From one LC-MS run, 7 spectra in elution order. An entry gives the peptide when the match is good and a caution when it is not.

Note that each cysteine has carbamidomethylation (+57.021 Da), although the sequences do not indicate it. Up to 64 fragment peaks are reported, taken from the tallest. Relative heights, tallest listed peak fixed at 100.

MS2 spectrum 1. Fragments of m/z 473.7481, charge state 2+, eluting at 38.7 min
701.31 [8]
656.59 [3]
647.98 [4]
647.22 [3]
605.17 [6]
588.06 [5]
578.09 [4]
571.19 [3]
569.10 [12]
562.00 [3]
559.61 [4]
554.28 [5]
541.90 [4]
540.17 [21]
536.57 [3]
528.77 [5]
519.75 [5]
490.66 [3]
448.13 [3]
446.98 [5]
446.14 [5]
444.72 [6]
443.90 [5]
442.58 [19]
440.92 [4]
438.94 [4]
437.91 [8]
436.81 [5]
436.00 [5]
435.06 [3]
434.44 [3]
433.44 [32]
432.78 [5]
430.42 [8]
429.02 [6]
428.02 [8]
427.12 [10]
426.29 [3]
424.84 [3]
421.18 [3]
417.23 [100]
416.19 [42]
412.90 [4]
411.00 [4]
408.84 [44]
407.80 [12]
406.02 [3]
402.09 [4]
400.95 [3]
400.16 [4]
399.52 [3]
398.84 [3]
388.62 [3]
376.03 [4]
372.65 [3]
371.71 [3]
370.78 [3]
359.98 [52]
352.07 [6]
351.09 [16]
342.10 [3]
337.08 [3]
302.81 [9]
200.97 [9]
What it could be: no confident match

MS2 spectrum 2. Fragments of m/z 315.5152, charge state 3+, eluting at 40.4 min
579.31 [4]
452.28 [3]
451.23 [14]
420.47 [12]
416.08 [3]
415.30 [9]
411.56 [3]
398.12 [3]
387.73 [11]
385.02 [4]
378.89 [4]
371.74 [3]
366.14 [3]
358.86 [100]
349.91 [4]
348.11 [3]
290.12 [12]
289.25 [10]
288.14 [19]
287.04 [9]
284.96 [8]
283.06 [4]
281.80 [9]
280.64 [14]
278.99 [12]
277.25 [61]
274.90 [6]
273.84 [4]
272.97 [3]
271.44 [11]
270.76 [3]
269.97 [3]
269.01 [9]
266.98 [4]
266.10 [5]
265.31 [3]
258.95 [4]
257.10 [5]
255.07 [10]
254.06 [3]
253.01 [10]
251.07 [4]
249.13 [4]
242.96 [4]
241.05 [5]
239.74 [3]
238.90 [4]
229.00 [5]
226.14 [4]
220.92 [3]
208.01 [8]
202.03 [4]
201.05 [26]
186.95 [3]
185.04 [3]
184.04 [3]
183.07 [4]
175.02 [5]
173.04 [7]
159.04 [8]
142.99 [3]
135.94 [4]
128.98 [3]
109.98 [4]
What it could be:
1) DLHKYIR (confidence 0.95)
Assignments:
mz,ion
109.98,immonium H
135.94,immonium Y
175.02,y1
201.05,a2
229.00,b2
277.25,y6(3+)
288.14,y2
290.12,y4(2+)
358.86,y5(2+)
366.14,b3
415.30,y6(2+)
451.23,y3
452.28,y3+i
579.31,y4

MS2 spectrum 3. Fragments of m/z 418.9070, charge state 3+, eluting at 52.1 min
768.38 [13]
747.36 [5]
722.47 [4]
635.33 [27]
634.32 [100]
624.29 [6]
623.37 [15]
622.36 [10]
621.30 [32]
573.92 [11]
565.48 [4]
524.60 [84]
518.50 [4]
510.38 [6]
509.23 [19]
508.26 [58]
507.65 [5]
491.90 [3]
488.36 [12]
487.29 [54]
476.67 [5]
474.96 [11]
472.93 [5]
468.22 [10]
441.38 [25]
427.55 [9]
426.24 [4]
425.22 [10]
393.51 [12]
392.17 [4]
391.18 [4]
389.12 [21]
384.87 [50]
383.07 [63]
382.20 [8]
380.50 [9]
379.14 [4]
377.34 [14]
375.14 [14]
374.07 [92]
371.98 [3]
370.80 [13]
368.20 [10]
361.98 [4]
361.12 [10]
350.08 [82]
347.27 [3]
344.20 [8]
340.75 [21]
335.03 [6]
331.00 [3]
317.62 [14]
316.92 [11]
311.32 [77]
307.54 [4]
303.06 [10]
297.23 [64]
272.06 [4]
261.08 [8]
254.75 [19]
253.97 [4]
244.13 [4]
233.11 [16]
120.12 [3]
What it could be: unassigned

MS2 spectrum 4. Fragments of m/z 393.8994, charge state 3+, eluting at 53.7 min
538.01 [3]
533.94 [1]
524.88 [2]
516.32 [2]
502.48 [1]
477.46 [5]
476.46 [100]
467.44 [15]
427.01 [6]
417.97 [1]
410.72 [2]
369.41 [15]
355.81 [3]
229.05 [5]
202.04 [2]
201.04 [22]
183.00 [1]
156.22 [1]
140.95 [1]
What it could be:
1) DIVDHKRALI (confidence 0.90)
Assignments:
mz,ion
201.04,a2 or y5(3+)
229.05,b2
355.81,y9(3+)
369.41,y6(2+)
427.01,y7(2+)
467.44,y8-H2O(2+)
476.46,y8(2+)
524.88,b9(2+)

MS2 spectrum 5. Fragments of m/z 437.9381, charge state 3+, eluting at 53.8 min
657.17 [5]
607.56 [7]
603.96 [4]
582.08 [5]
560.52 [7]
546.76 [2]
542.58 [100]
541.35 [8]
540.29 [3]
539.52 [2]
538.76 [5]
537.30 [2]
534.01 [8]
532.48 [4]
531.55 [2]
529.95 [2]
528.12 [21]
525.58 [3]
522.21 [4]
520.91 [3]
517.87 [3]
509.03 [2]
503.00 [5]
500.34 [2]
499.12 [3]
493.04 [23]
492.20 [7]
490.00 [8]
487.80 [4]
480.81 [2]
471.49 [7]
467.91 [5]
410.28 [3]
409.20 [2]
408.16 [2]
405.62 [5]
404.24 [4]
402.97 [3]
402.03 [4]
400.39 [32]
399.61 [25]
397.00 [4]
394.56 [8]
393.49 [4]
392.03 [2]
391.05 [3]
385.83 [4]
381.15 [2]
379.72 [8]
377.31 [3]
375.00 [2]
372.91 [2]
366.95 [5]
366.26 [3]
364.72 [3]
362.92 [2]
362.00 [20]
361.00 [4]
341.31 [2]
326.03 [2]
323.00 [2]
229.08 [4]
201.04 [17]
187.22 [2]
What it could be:
1) DLPNKLAKVKVS (confidence 0.85)
Assignments:
mz,ion
201.04,a2
229.08,b2
362.00,y10(3+)
399.61,y11(3+)
542.58,y10(2+)

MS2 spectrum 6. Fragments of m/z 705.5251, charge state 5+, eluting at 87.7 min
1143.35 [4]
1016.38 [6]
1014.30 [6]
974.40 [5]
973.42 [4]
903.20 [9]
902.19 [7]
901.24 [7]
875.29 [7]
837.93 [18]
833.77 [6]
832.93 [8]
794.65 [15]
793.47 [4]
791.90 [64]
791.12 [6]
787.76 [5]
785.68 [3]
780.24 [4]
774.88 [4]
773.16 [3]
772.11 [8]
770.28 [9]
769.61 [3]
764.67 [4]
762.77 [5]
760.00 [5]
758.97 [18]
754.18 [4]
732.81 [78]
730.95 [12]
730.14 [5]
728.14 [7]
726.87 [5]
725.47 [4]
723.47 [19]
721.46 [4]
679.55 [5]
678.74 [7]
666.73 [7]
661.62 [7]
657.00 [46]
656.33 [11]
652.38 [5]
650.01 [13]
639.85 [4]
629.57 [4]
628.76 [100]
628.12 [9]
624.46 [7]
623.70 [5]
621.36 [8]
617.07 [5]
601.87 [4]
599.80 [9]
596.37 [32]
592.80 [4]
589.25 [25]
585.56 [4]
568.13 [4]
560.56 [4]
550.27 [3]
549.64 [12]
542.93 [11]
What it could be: no peptide assigned

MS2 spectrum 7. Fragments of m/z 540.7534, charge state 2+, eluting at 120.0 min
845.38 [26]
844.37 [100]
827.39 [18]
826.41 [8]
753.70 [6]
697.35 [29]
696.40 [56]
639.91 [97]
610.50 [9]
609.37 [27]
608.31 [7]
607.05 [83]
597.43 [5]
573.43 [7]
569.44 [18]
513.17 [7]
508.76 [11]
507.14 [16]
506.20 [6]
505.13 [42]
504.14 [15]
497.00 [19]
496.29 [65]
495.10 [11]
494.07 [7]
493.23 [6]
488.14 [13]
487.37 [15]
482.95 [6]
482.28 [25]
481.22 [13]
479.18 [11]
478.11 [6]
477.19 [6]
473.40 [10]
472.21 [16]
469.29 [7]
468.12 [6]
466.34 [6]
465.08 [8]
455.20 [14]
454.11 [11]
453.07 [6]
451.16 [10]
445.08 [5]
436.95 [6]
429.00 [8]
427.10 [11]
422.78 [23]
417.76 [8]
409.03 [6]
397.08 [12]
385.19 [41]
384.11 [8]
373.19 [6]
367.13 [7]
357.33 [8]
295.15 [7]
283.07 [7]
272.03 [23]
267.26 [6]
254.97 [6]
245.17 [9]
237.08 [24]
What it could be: no peptide assigned

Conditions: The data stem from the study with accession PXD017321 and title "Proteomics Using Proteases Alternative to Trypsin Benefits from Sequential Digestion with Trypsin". In terms of species, the sample is from Schizosaccharomyces pombe OY26. Sample conditions: strain: oy26; material: whole cell lysate; extract: in-gel digest with AspN. Protein cleavage by Asp-N. The fragmentation method was CID, and the measurements were made on LTQ Orbitrap Elite. Fragment m/z values are accurate only to about 0.5.